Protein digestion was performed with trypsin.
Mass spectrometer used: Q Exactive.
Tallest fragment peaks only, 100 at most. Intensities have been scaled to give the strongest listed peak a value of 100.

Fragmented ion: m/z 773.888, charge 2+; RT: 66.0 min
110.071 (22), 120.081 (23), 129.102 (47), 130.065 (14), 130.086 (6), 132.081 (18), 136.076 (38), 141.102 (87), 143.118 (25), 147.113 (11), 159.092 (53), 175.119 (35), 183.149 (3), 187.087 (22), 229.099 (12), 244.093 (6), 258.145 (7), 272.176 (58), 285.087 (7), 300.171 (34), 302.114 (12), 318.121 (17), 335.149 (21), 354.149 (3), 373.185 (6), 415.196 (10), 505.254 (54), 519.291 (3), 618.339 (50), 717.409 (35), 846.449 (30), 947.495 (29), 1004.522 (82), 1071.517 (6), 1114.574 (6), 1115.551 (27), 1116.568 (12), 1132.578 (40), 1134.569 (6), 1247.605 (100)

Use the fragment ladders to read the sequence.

A precursor at m/z 773.888 with charge 2+ means a neutral mass of 1545.761 Da.

y series, C-terminal residue first, counted from water plus a proton (19.018):
y1 175.119: +156.101 = R
y2 335.149: +160.030 = C(+57.02)
y4 505.254: +170.105 = possibly A + V, or G + L/I (order not shown)
y5 618.339: +113.085 = L/I
y6 717.409: +99.070 = V
y7 846.449: +129.040 = E
y8 947.495: +101.046 = T
y9 1004.522: +57.027 = G
y10 1132.578: +128.056 = Q
y11 1247.605: +115.027 = D
The whole peptide (MH+) lies 299.16 above the last y ion, matching possibly L/I + W (order not shown)

The b series is read from the N-terminus and starts from a proton (1.007):
b2 300.171: +299.164 = possibly L/I + W (order not shown)
b3 415.196: +115.025 = D

Result: [299.164]DQGTEVL[170.105]C(+57.02)R, incomplete where a mass is shown. Read L as L or I.

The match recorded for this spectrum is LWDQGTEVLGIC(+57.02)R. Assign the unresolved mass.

- LW: calculated 299.163, observed 299.164
- GI: calculated 170.106, observed 170.105
Its calculated mass is 1545.761 Da, and the precursor gives 1545.761.

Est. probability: 0.99
Labelled peaks: 159.09 is imm. W | 175.12 is y1 | 244.09 is int(DQ) | 272.18 is a2 | 300.17 is b2 | 302.11 is int(WD) | 318.12 is y2-NH3 | 335.15 is y2 | 415.20 is b3 | 505.25 is y4 | 618.34 is y5 | 717.41 is y6 | 846.45 is y7 | 947.50 is y8 | 1004.52 is y9 | 1114.57 is y10-H2O | 1115.55 is y10-NH3 | 1132.58 is y10 | 1247.61 is y11